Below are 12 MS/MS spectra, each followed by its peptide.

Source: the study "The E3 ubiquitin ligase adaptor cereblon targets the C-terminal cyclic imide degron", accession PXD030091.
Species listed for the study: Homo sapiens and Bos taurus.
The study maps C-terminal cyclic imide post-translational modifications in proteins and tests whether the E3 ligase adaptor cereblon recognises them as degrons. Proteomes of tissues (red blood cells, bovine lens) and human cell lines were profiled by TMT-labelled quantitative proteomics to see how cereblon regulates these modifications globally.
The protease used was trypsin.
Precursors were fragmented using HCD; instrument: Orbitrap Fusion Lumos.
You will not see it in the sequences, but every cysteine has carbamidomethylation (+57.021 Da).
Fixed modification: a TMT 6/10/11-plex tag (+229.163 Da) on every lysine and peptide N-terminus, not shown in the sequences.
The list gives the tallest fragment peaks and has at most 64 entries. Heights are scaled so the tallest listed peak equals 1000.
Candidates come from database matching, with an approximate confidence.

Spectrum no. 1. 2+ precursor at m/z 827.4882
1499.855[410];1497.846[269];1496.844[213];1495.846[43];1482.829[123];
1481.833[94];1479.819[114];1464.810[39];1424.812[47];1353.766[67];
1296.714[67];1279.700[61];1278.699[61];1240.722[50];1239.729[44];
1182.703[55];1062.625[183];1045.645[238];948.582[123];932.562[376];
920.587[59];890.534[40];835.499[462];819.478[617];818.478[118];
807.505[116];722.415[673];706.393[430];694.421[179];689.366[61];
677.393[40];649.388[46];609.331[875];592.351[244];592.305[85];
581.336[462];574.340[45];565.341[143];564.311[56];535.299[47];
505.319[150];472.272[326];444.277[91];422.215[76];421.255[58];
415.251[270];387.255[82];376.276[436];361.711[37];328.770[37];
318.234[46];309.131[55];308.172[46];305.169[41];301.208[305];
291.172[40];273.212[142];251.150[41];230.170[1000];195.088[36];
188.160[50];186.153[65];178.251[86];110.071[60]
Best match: ANGHLLLNSEK - firm, 99%
Theoretical neutral mass: 1652.9615 Da; Mass error: +0.2 ppm; Cleavages seen: 10 of 10; Residues whose order the peaks leave open: none
Labelled peaks: imm(H) 110.07, internal GH 195.09, tag ion 230.17, internal HL 251.15, a1 273.21, b1 301.21, internal GHL 308.17, internal NGH 309.13, b5^2 361.71, y1 376.28, a2 387.26, b2 415.25, internal GHLL 421.26, internal NGHL 422.22, a3 444.28, b3 472.27, y2 505.32, y3-H2O 574.34, a4 581.34, b4-NH3 592.31, y3 592.35, b4 609.33, y10^2 677.39, y4-NH3 689.37, a5 694.42, y4 706.39, b5 722.42, a6 807.51, precursor-H2O^2 818.48, y5 819.48, b6 835.50, a7 920.59, y6 932.56, b7 948.58, y7 1045.65, b8 1062.63, y8 1182.70, y9 1239.73, y9 13C 1240.72, b10 1278.70, b10 13C 1279.70, y10 1353.77

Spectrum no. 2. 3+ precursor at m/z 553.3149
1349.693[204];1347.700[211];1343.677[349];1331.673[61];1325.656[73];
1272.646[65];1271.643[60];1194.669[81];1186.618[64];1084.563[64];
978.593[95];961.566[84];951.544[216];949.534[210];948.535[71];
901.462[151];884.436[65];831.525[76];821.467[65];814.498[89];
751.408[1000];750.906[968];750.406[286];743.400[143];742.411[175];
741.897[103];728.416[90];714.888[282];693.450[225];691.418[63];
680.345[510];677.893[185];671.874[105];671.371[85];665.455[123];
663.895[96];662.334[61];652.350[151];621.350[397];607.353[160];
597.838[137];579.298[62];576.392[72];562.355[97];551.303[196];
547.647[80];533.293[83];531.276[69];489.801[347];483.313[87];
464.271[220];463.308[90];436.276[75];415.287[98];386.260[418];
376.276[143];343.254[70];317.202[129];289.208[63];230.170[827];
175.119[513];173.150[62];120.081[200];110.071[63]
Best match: SFSEFGKLER - firm, 99%
Theoretical neutral mass: 1656.9241 Da; Mass error: -0.7 ppm; Cleavages seen: 9 of 9; Residues whose order the peaks leave open: none
Labelled peaks: imm(F) 120.08, y1 175.12, tag ion 230.17, a1 289.21, b1 317.20, a2 436.28, b2 464.27, y6^2 489.80, b3-H2O 533.29, b3 551.30, internal FGK 562.36, y8^2 597.84, b7^2 621.35, a4 652.35, b4-H2O 662.33, y9^2 671.37, y9^2 13C 671.87, b8^2 677.89, b4 680.35, b9^2 742.41, y5-NH3 814.50, y5 831.53, b6 884.44, y6-NH3 961.57, y6 978.59, y8 1194.67

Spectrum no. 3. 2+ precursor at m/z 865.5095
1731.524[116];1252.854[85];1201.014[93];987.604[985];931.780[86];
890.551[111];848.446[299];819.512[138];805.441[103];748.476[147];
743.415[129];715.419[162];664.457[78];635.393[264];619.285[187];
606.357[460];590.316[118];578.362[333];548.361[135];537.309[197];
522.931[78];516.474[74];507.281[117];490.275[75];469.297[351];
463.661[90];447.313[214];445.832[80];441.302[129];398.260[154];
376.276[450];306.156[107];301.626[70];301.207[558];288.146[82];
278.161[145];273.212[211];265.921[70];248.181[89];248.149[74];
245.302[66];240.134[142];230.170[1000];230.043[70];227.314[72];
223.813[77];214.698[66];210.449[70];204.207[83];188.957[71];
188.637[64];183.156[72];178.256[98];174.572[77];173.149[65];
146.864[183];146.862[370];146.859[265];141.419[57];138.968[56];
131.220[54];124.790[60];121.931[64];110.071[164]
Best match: APAHHPAAISTAK - firm, 99%
Theoretical neutral mass: 1729.0041 Da; Mass error: +0.2 ppm; Cleavages seen: 12 of 12; Residues whose order the peaks leave open: none
Labelled peaks: imm(H) 110.07, tag ion 230.17, internal PAA 240.13, a1 273.21, b1 301.21, internal PAH 306.16, y1 376.28, b2 398.26, a3 441.30, y2 447.31, b3 469.30, y3 548.36, a4 578.36, b4 606.36, y4 635.39, a5 715.42, b5 743.42, y5 748.48, y6 819.51, y7 890.55, y8 987.60

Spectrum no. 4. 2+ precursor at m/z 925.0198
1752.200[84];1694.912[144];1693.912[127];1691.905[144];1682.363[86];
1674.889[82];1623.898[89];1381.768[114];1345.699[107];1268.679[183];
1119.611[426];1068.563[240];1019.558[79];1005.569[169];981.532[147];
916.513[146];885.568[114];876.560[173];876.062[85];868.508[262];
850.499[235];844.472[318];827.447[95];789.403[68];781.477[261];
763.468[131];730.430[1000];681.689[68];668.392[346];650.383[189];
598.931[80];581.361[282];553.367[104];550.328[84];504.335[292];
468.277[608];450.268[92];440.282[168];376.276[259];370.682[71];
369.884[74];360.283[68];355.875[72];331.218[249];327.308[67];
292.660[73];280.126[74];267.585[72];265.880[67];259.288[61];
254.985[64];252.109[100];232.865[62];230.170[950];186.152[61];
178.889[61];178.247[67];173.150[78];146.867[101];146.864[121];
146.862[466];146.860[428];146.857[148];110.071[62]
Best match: THLSLSHNPEQK - firm, 99%
Theoretical neutral mass: 1848.0259 Da; Mass error: -0.5 ppm; Cleavages seen: 10 of 11; Protein: C-1-tetrahydrofolate synthase, cytoplasmic (MTHFD1, P11586); Residues: 867-878; Residues whose order the peaks leave open: P9-E10
Labelled peaks: imm(H) 110.07, tag ion 230.17, internal HN 252.11, b1 331.22, y1 376.28, a2 440.28, b2-H2O 450.27, b2 468.28, y2 504.34, a3 553.37, b3 581.36, b4-H2O 650.38, b4 668.39, y4 730.43, b5-H2O 763.47, b5 781.48, y5-NH3 827.45, y5 844.47, b6-H2O 850.50, b6 868.51, precursor-NH3^2 916.51, y6 981.53, b7 1005.57, y7 1068.56, b8 1119.61, y9 1268.68, b10 1345.70, y10 1381.77

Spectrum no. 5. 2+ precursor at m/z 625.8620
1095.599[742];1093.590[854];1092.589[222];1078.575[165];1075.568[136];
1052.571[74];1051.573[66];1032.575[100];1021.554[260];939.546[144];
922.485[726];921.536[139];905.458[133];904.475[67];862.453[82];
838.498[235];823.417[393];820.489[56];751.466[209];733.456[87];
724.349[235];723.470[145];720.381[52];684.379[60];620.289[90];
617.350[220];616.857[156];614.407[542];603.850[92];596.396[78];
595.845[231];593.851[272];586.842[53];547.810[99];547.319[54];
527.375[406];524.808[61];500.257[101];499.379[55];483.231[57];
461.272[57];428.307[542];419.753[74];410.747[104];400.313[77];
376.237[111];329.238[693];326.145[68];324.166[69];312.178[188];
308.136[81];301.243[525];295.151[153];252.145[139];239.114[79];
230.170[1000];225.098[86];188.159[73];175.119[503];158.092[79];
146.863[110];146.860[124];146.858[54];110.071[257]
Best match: VVVSHSTHR - firm, 99%
Theoretical neutral mass: 1249.7094 Da; Mass error: +0.0 ppm; Cleavages seen: 8 of 8; Residues whose order the peaks leave open: none
Labelled peaks: imm(H) 110.07, y1-NH3 158.09, y1 175.12, internal SH 225.10, tag ion 230.17, internal TH 239.11, y2-NH3 295.15, a1 301.24, internal HST-H2O 308.14, y2 312.18, internal VSH 324.17, internal HST 326.15, b1 329.24, b5^2 376.24, a2 400.31, b6-H2O^2 410.75, b6^2 419.75, b2 428.31, b7-H2O^2 461.27, y4-NH3 483.23, a3 499.38, y4 500.26, b3 527.38, b4-H2O 596.40, b4 614.41, precursor-H2O^2 616.86, precursor-NH3^2 617.35, y5-NH3 620.29, a5 723.47, y6 724.35, b5-H2O 733.46, b5 751.47, b6-H2O 820.49, y7 823.42, b6 838.50, y8-H2O 904.48, y8-NH3 905.46, b7-H2O 921.54, y8 922.49, b7 939.55

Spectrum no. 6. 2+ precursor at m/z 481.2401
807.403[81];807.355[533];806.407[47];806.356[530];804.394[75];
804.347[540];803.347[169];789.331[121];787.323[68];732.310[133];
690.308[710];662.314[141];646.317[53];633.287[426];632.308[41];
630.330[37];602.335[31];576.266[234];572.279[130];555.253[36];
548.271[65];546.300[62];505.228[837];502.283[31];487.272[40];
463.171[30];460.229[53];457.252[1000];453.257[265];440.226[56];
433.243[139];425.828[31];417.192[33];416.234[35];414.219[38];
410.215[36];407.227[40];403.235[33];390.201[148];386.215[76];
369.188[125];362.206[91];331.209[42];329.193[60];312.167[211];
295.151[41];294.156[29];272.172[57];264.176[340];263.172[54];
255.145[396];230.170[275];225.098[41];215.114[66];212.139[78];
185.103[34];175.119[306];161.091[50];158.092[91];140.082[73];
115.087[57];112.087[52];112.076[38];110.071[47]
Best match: CDAGGPR - firm, 99%
Theoretical neutral mass: 960.4650 Da; Mass error: +0.7 ppm; Cleavages seen: 6 of 6; Protein: THUMP domain-containing protein 1 (THUMPD1, Q9NXG2); Residues: 31-37; Residues whose order the peaks leave open: none
Labelled peaks: imm(R-NH3) 112.09, y1-NH3 158.09, y1 175.12, tag ion 230.17, y2-NH3 255.15, y2 272.17, y3-NH3 312.17, y3 329.19, a1 362.21, y4-NH3 369.19, y4 386.22, b1 390.20, y5-NH3 440.23, y5 457.25, b2 505.23, a3 548.27, y6-NH3 555.25, y6 572.28, b3 576.27, b4 633.29, a5 662.31, b5 690.31

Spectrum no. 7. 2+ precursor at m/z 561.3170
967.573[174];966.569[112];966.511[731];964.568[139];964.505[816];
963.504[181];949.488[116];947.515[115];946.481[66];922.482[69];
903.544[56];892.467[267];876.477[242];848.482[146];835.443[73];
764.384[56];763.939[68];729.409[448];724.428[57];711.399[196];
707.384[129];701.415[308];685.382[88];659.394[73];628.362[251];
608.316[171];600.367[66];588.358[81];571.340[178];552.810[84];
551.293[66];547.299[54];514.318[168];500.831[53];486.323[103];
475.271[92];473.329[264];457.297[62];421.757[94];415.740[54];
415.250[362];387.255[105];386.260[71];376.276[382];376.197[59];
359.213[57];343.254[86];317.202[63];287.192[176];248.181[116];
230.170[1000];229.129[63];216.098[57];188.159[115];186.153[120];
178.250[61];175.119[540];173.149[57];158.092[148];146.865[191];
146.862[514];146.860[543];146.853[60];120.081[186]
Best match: GQVGGTFAR - firm, 99%
Theoretical neutral mass: 1120.6192 Da; Mass error: +0.2 ppm; Cleavages seen: 8 of 8; Protein: DNA polymerase alpha subunit B (POLA2, Q14181); Residues: 565-573; Residues whose order the peaks leave open: none
Labelled peaks: imm(F) 120.08, y1-NH3 158.09, y1 175.12, internal GGT 216.10, y2-NH3 229.13, tag ion 230.17, b1 287.19, y3-NH3 376.20, a2 387.26, b2 415.25, a3 486.32, b3 514.32, y5 551.29, b4 571.34, a5 600.37, y6 608.32, b5 628.36, a6 701.42, y7 707.38, b6-H2O 711.40, b6 729.41, y8 835.44, a7 848.48, b7 876.48, b8 947.52

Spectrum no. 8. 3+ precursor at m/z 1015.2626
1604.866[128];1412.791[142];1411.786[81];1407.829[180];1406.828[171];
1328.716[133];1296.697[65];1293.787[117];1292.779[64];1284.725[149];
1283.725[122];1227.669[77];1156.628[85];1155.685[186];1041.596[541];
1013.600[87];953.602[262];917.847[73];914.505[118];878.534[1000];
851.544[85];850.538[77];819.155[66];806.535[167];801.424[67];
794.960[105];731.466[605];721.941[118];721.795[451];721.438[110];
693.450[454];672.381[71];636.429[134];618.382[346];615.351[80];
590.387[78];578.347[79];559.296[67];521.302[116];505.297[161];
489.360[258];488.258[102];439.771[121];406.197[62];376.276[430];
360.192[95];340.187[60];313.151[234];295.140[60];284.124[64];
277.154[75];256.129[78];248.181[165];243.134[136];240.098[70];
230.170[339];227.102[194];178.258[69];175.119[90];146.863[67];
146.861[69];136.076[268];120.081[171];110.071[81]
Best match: GFALLFYLEQLLGGPEIFLGFLK - firm, 99%
Theoretical neutral mass: 3042.7604 Da; Mass error: +1.8 ppm; Cleavages seen: 15 of 22; Protein: Leukotriene A-4 hydrolase (LTA4H, P09960); Residues: 387-409; Residues whose order the peaks leave open: G1-A3, L8-E9, P15-I17
Labelled peaks: imm(F) 120.08, imm(Y) 136.08, internal PE 227.10, tag ion 230.17, internal LE 243.13, internal YL 277.15, internal GPE 284.12, internal PEI 340.19, y1 376.28, internal YLE 406.20, y2 489.36, b3 505.30, a4 590.39, b4 618.38, y3 636.43, y4 693.45, b5 731.47, y5 806.54, a6 850.54, b6 878.53, y6 953.60, a7 1013.60, b7 1041.60, b9 1283.73, b9 13C 1284.73, y9 1292.78, y11 1406.83, y11 13C 1407.83, b10 1411.79

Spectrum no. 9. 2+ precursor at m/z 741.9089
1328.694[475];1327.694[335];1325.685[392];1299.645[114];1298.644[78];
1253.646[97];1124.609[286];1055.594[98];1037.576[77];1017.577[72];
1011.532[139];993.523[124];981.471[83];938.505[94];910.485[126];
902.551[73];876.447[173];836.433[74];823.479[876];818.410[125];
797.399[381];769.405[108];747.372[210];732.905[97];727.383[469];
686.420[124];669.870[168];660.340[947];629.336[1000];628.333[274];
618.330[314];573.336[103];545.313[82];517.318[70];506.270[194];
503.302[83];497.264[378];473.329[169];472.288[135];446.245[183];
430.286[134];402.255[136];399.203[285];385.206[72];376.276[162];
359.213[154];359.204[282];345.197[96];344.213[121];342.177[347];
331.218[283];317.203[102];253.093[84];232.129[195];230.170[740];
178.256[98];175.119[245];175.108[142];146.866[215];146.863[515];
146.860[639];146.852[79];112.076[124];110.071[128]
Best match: ESVDHLTIPSR - firm, 99%
Theoretical neutral mass: 1481.8041 Da; Mass error: -0.6 ppm; Cleavages seen: 9 of 10; Protein: Isoleucine--tRNA ligase, cytoplasmic (IARS1, P41252); Residues: 501-511; Residues whose order the peaks leave open: P9-S10
Labelled peaks: imm(H) 110.07, y1 175.12, tag ion 230.17, internal DH 253.09, a1 331.22, y3-NH3 342.18, y3 359.20, b1 359.21, b5^2 399.20, b2 446.25, y4 472.29, b7-H2O^2 497.26, b7^2 506.27, a3 517.32, b3 545.31, y5 573.34, b4 660.34, y6 686.42, precursor-H2O^2 732.91, a5 769.41, b5 797.40, y7 823.48, b6 910.49, y8 938.51, b7-H2O 993.52, b7 1011.53, y9 1037.58, b8 1124.61

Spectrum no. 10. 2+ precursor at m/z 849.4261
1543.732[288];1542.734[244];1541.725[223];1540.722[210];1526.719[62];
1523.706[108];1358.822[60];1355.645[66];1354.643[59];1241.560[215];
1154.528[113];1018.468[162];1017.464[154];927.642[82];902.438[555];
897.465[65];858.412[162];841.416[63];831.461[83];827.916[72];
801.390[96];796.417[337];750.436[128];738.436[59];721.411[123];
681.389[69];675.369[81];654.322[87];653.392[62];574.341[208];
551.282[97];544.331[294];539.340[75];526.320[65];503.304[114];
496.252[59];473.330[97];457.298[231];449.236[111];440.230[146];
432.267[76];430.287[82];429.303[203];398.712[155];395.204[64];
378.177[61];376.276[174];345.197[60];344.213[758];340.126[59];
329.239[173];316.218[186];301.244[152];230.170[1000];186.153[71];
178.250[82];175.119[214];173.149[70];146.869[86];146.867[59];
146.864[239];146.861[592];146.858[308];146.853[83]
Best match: NISHDTFGTTYGR - firm, 99%
Theoretical neutral mass: 1696.8372 Da; Mass error: +0.3 ppm; Cleavages seen: 11 of 12; Residues whose order the peaks leave open: Y11-G12
Labelled peaks: y1 175.12, tag ion 230.17, a1 316.22, internal SHD 340.13, b1 344.21, y3-NH3 378.18, y3 395.20, a2 429.30, b6-H2O^2 440.23, b6^2 449.24, b2 457.30, y4 496.25, b3-H2O 526.32, b3 544.33, b8^2 551.28, a4 653.39, y6 654.32, b4 681.39, b5 796.42, y7 801.39, b6 897.47, y8 902.44, y9 1017.46, y9 13C 1018.47, y10 1154.53, y11 1241.56, y12 1354.64, y12 13C 1355.65

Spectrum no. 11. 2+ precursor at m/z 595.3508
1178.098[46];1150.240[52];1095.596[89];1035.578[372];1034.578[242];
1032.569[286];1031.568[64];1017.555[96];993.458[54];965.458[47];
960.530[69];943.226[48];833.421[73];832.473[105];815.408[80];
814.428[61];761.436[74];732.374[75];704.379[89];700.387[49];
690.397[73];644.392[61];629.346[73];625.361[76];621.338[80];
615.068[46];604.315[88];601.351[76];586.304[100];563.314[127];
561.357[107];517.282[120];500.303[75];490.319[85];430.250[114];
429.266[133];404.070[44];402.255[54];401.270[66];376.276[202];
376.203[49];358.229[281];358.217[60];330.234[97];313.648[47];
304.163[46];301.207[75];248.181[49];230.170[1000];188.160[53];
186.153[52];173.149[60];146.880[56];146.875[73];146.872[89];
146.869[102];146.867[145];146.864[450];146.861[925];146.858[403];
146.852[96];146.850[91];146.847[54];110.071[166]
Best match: QAAEANK - firm, 99%
Theoretical neutral mass: 1188.6868 Da; Mass error: +0.2 ppm; Cleavages seen: 6 of 6; Residues whose order the peaks leave open: none
Labelled peaks: tag ion 230.17, a1 330.23, b1 358.23, y1 376.28, a2 401.27, b2 429.27, y2 490.32, b3 500.30, y3 561.36, a4 601.35, b4 629.35, y4 690.40, b5 700.39, y5 761.44, b6 814.43, y6 832.47

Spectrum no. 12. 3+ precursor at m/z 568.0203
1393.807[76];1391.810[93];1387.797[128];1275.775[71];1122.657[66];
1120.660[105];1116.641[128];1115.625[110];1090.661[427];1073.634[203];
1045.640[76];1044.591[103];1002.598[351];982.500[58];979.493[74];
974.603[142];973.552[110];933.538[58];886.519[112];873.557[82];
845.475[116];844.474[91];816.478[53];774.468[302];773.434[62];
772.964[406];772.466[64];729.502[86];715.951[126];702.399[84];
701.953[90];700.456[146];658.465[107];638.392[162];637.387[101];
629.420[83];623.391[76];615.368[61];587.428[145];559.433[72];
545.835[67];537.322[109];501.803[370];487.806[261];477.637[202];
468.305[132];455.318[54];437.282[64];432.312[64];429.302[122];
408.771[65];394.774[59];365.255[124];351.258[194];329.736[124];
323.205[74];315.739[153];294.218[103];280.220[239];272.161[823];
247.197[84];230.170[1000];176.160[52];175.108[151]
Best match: KAADTVILWAR - good, 90%
Theoretical neutral mass: 1701.0343 Da; Mass error: +2.8 ppm; Cleavages seen: 3 of 10; Protein: Chromodomain-helicase-DNA-binding protein 3 (CHD3, Q12873); Residues: 2-12; Residues whose order the peaks leave open: D4-R11
Labelled peaks: tag ion 230.17, b1^2 294.22, b2^2 329.74, b3^2 365.26, a1 559.43, b1 587.43, b2 658.47, b3 729.50, y8 973.55, y9 1044.59, y10 1115.63, y10 13C 1116.64